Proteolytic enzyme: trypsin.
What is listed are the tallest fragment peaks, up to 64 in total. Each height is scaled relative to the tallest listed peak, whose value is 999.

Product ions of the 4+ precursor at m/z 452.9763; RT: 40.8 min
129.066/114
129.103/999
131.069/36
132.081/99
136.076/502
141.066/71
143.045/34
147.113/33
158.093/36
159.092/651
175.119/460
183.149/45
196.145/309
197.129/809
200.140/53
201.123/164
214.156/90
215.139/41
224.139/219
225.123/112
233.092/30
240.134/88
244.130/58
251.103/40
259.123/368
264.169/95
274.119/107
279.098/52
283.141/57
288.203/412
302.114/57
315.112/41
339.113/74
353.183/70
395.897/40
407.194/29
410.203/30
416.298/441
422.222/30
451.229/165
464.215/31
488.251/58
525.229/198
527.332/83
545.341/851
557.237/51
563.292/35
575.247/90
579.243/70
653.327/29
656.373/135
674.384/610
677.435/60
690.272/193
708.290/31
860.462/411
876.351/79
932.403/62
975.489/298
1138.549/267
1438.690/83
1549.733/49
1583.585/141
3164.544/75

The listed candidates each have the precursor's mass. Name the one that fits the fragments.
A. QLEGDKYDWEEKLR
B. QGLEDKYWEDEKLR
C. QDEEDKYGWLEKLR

QLEGDKYDWEEKLR, choice A.

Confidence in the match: 99%
Ion assignments: 136.076 is Imm-Y; 158.093 is y_1-NH3; 159.092 is Imm-W; 175.119 is y_1; 200.140 is y_3-NH3++; 214.156 is a_2; 224.139 is b_2-H2O; 225.123 is b_2-NH3; 244.130 is internal DK; 251.103 is internal YD-CO; 264.169 is y_4-H2O++; 274.119 is internal DW-CO; 279.098 is internal YD; 288.203 is y_2; 302.114 is internal DW; 353.183 is b_3-H2O; 407.194 is internal DKY; 410.203 is b_4-H2O; 416.298 is y_3; 422.222 is y_6-NH3++; 464.215 is internal GDKY; 488.251 is y_7++; 525.229 is b_5-H2O; 527.332 is y_4-H2O; 545.341 is y_4; 653.327 is b_6-H2O; 656.373 is y_5-H2O; 674.384 is y_5; 860.462 is y_6; 932.403 is b_8-NH3; 975.489 is y_7; 1138.549 is y_8; 1438.690 is y_11; 1549.733 is y_12-H2O